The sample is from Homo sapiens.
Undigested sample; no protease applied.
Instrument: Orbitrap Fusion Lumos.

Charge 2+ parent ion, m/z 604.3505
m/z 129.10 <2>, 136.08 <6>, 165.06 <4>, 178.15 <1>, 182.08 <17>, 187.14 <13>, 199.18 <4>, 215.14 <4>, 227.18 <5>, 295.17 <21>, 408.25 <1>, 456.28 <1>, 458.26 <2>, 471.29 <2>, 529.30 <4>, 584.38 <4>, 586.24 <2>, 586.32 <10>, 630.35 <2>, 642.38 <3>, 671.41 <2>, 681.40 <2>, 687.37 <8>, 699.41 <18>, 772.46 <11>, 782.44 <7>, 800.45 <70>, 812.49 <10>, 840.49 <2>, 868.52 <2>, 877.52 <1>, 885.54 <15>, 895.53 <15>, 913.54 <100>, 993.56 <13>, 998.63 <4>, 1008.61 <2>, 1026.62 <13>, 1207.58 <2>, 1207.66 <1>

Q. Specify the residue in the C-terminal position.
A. Y, that is, tyrosine.

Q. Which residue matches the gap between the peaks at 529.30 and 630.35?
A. Spacing 101.05 -> threonine (T), residue mass 101.05.

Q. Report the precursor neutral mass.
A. 1206.686 Da, which is the difference m/z − 1.00728 multiplied by 2.

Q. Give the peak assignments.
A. 182.08 [y1 +Y]; 295.17 [y2 +L]; 408.25 [y3 +L]; 993.56 [y9]; 215.14 [b2 +TI]; 458.26 [b4 +DK]; 529.30 [b5 +A]; 630.35 [b6 +T]; 687.37 [b7 +G]; 800.45 [b8 +I]; 913.54 [b9 +L]; 1026.62 [b10 +L]; 782.44 [b8-H2O]; 895.53 [b9-H2O]; 1008.61 [b10-H2O]; 187.14 [a2]; 772.46 [a8]; 885.54 [a9]; 998.63 [a10]; 199.18 [internal IL-CO]; 227.18 [internal IL]; 136.08 [imm. Y]

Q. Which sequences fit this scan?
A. TIDKATGILLY (0.99)